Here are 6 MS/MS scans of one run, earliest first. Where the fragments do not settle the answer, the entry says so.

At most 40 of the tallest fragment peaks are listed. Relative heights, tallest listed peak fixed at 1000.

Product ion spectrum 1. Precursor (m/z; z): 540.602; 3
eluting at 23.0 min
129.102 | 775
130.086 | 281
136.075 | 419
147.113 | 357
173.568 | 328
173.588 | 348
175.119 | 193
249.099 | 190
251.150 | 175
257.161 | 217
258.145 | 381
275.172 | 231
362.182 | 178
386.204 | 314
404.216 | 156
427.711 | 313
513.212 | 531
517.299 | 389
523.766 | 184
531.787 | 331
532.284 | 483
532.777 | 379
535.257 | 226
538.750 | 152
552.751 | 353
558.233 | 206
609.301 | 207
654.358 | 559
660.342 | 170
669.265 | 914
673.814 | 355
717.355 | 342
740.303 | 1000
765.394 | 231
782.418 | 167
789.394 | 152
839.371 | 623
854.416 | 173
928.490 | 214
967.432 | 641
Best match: unidentified

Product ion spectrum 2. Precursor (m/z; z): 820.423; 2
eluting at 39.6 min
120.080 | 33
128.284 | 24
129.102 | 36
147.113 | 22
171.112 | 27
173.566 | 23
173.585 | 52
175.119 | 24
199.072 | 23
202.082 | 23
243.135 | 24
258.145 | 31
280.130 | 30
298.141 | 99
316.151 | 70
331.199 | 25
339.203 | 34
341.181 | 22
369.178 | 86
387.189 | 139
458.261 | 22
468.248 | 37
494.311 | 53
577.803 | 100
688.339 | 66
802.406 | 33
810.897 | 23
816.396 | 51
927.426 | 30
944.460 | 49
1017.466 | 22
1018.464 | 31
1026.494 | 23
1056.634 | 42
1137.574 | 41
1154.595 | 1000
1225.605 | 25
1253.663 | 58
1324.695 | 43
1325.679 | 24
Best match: ESVAVPLQQGAEQQR
Confidence: secure, 99%
From protein: Protein transport protein Sec31A (Sec31a, Q3UPL0)
Peak labels:
175.119 → y1
688.339 → y6
816.396 → y7
944.460 → y8
1154.595 → y10
577.803 → y10^2
1253.663 → y11
1324.695 → y12
316.151 → b3
387.189 → b4
927.426 → y8-17
1137.574 → y10-17
199.072 → b2-18
298.141 → b3-18
369.178 → b4-18
468.248 → b5-18
171.112 → internal-VA
258.145 → internal-SVA
339.203 → internal-PLQ

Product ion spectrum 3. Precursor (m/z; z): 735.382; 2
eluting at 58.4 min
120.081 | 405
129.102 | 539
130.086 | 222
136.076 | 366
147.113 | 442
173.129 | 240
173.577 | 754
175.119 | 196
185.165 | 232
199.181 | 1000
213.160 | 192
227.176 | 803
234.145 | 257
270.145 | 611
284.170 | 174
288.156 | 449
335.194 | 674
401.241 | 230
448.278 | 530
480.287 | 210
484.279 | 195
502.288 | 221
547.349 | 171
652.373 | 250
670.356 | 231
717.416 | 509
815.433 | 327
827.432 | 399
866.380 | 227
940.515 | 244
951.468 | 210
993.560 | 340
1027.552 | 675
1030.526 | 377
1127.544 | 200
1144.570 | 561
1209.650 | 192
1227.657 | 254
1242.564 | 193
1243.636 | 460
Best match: GGQSLSLSLDDLHK
Confidence: probable, 90%
From protein: Sulfite oxidase, mitochondrial (Suox, Q8R086)
Peak labels:
147.113 → y1
284.170 → y2
827.432 → y7
940.515 → y8
1027.552 → y9
1227.657 → y11
129.102 → y1-18
130.086 → y1-17
1209.650 → y11-18

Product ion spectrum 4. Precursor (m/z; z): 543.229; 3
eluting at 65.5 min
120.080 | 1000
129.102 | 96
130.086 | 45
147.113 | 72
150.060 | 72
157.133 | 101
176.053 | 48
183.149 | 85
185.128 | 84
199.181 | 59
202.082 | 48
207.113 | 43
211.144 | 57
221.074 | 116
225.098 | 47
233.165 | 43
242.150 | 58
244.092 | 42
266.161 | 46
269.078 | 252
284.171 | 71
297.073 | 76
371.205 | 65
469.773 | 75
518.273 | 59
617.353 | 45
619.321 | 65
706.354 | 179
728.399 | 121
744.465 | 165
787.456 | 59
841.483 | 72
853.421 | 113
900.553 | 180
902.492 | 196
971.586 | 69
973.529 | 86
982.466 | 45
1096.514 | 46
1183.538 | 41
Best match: FC(mmts)FSNEFSTFSHK picked at isotope +1
Confidence: secure, 99%
From protein: Transmembrane emp24 domain-containing protein 3 (Tmed3, Q78IS1)
Peak labels:
147.113 → y1
284.171 → y2
371.205 → y3
518.273 → y4
619.321 → y5
706.354 → y6
853.421 → y7
982.466 → y8
1096.514 → y9
1183.538 → y10
297.073 → b2
129.102 → y1-18
130.086 → y1-17
266.161 → y2-18
269.078 → a2
202.082 → internal-SN
225.098 → internal-SH
244.092 → internal-NE
120.080 → Imm-F

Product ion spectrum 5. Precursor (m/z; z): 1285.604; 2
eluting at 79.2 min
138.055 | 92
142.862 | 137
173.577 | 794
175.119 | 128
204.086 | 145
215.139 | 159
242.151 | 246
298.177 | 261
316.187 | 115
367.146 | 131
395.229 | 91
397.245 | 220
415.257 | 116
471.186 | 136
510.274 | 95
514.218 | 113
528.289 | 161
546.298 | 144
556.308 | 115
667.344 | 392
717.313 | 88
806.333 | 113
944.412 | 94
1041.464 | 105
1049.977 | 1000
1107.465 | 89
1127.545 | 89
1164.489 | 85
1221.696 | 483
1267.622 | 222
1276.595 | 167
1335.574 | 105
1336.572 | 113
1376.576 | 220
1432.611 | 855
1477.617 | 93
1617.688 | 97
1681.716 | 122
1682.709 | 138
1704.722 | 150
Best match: LQTQPPSLSGQPPMYSGTLDC(mmts)FR picked at isotope +1
Confidence: probable, 90%
From protein: Mitochondrial carnitine/acylcarnitine carrier protein (Slc25a20, Q9Z2Z6)
Peak labels:
175.119 → y1
471.186 → y3
1107.465 → y9
1432.611 → y12
1617.688 → y14
1704.722 → y15
1049.977 → y19^2
242.151 → b2
1041.464 → y19-17^2
1276.595 → p-17^2
298.177 → internal-PSL
395.229 → internal-PPSL

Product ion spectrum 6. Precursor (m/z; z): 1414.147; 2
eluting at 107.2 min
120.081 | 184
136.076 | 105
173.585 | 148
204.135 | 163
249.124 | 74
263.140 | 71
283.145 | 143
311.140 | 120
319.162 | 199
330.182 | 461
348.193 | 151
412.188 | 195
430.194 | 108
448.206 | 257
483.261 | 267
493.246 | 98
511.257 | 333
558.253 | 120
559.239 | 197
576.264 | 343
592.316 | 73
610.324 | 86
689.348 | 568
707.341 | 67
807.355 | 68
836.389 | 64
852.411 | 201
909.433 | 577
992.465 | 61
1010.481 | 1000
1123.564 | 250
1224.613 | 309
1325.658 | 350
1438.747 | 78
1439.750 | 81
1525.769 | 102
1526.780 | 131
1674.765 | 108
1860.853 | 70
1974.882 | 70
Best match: VTFYVNEN(deam)GQC(mmts)SLTTITGYLQEDGK
Confidence: favoured, 65%
Other possibilities: VTFYVNENGQ(deam)C(mmts)SLTTITGYLQEDGK, outside chance, 25%; VTFYVNENGQC(mmts)SLTTITGYLQEDGK picked at isotope +1, outside chance, 10%
From protein: Odorant-binding protein 1a (Obp1a, Q9D3H2)
Peak labels for the first candidate:
204.135 → y2
319.162 → y3
448.206 → y4
576.264 → y5
689.348 → y6
852.411 → y7
909.433 → y8
1010.481 → y9
1123.564 → y10
1224.613 → y11
1325.658 → y12
1438.747 → y13
1525.769 → y14
1674.765 → y15
1974.882 → y18
348.193 → b3
511.257 → b4
610.324 → b5
430.194 → y4-18
558.253 → y5-18
559.239 → y5-17
992.465 → y9-18
330.182 → b3-18
493.246 → b4-18
592.316 → b5-18
707.341 → b6-17
836.389 → b7-17
483.261 → a4
249.124 → internal-TF
263.140 → internal-YV
283.145 → internal-FY-28
311.140 → internal-FY
412.188 → internal-TFY
120.081 → Imm-F
136.076 → Imm-Y
1439.750 → y13 13C
1526.780 → y14 13C

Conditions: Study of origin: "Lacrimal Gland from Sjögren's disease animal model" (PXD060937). The sample was sourced from Mus musculus. The sample: material: lacrimal gland; strain: BALB/c; health: healthy control; time: 38 weeks of age; extract: urea lysate, S-Trap tryptic digest. For digestion, trypsin was used. Fragmentation: HCD; instrument: Orbitrap Fusion ETD.